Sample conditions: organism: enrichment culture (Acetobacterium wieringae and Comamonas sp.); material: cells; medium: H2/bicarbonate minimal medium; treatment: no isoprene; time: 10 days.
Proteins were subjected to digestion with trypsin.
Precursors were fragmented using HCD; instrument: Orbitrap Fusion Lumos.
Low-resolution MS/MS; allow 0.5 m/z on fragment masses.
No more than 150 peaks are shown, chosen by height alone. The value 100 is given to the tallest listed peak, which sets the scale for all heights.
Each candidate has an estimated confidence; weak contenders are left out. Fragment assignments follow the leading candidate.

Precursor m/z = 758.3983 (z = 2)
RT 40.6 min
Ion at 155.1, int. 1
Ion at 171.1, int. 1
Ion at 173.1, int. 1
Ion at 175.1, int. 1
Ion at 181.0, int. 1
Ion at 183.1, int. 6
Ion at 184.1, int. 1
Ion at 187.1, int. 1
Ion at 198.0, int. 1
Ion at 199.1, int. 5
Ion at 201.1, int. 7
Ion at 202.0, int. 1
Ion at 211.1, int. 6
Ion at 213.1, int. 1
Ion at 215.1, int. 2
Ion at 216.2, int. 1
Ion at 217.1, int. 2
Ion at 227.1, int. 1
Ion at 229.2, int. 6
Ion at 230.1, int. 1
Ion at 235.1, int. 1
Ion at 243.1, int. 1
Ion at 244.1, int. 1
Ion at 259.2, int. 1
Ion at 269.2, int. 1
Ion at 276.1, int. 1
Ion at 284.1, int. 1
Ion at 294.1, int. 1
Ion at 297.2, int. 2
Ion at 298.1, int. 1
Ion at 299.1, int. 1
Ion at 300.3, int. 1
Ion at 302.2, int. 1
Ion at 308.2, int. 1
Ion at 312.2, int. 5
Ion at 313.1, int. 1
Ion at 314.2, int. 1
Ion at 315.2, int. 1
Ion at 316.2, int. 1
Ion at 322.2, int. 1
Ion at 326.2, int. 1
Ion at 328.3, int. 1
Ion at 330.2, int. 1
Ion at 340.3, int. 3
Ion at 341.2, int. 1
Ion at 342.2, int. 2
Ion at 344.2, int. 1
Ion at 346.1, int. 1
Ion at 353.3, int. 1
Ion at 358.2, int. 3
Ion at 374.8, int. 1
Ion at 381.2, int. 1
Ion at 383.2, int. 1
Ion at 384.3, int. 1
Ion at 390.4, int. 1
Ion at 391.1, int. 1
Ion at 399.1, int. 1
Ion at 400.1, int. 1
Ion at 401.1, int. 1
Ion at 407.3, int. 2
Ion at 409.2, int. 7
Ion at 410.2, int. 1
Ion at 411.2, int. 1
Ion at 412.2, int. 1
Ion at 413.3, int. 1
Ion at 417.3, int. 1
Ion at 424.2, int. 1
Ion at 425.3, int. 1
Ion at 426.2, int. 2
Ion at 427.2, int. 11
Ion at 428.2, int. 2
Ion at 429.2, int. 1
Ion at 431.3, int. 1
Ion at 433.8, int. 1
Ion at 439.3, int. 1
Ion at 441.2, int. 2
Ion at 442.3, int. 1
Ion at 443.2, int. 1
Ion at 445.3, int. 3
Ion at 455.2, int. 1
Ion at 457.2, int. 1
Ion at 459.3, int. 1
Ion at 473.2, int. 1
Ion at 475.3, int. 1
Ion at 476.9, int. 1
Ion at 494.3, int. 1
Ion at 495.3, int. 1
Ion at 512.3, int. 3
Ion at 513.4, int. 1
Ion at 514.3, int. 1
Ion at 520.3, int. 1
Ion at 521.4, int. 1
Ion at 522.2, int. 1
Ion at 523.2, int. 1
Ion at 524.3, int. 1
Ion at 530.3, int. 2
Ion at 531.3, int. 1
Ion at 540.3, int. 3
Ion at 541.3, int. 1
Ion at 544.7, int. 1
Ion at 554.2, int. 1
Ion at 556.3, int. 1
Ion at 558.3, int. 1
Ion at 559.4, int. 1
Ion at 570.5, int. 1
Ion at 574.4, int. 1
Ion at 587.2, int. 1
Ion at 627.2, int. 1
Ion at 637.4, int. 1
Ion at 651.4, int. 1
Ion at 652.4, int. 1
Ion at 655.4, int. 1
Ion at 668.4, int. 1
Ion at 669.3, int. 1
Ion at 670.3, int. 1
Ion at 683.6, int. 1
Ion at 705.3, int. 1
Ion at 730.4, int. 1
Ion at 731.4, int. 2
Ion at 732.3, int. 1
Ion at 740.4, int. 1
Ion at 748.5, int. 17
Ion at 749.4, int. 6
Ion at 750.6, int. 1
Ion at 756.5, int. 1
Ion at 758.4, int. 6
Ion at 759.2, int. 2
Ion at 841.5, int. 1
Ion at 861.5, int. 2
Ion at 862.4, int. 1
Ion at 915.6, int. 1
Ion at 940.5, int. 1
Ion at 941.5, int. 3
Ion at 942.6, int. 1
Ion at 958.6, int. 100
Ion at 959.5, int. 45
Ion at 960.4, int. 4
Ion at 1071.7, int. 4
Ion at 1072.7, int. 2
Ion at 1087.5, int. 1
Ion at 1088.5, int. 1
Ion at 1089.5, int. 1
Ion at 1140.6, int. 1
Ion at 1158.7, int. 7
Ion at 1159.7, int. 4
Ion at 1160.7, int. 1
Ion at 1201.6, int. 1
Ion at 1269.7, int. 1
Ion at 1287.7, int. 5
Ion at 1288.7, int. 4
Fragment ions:
m/z 201.1: a2
m/z 211.1: b2-H2O
m/z 229.2: b2
m/z 340.3: b3-H2O
m/z 358.2: b3
m/z 427.2: b4-H2O
m/z 428.2: b4-H2O 13C
m/z 445.3: b4
m/z 540.3: b5-H2O
m/z 541.3: b5-H2O 13C
m/z 731.4: y6-NH3
m/z 732.3: y6-NH3 13C
m/z 748.5: y6
m/z 861.5: y7
m/z 862.4: y7 13C
m/z 941.5: y8-NH3
m/z 942.6: y8-NH3 13C
m/z 958.6: y8
m/z 959.5: y8 13C
m/z 1071.7: y9
m/z 1072.7: y9 13C
m/z 1158.7: y10
m/z 1159.7: y10 13C
m/z 1287.7: y11
m/z 1288.7: y11 13C
Peptide matches:
* EVESLPIPMIMTR - 99%
Molecular formula: C66H114N16O20S2
Monoisotopic mass: 1514.7837 Da
Mass error: -1.1 ppm
Intensity explained: 64%
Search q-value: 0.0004
Observed mass: 1514.782 Da